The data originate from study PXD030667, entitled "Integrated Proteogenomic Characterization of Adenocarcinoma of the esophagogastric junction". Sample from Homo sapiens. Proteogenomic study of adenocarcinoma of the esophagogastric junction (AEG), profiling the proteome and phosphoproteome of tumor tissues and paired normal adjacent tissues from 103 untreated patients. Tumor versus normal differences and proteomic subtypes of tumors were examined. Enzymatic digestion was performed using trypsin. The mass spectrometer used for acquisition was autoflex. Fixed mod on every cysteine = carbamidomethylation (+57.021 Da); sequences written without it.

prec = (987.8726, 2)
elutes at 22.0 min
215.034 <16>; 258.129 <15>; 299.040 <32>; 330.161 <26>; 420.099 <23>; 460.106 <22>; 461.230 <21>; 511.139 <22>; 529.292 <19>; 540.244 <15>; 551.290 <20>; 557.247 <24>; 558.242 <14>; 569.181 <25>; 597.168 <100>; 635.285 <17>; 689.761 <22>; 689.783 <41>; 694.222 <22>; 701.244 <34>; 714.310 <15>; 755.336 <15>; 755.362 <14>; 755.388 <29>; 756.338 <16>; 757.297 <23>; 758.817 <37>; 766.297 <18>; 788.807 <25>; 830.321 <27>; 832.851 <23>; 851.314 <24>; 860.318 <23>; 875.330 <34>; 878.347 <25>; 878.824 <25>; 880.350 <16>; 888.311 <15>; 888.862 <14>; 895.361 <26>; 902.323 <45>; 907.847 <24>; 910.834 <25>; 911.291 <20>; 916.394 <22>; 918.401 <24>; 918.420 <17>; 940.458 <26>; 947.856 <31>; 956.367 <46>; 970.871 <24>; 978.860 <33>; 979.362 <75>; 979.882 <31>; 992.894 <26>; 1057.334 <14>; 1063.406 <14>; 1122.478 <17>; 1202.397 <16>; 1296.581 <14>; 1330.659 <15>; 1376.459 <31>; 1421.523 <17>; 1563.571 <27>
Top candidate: DTY[Phospho]HPM[Oxidation]SEYPTYHTH
Probability: 0.90
Modified residues: phosphorylation on Y3 and oxidation on M6
Elemental formula: C84H112N21O31PS
Error: +0.8 ppm
Intensity explained: 26%
Bonds covered: 6 of 14
Taxon: Homo sapiens
Neutral mass: 1973.731 Da
Termini: one end was not made by the enzyme
Order not shown by the fragments: D1-Y3, M6-E8, P10-T11, Y12-H15
Assigned peaks: 557.25 [y4+]; 755.34 [y6+ +PT]; 918.40 [y7+ +Y]; 689.78 [y11++]; 460.11 [b3+ +DTY[Phospho]]; 597.17 [b4+ +H]; 694.22 [b5+ +P]; 1057.33 [b8+ +M[Oxidation]SE]; 1202.40 [b9-H2O+]; 1563.57 [b12-H2O+]; 978.86 [parent-H2O++]; 979.36 [parent-NH3++]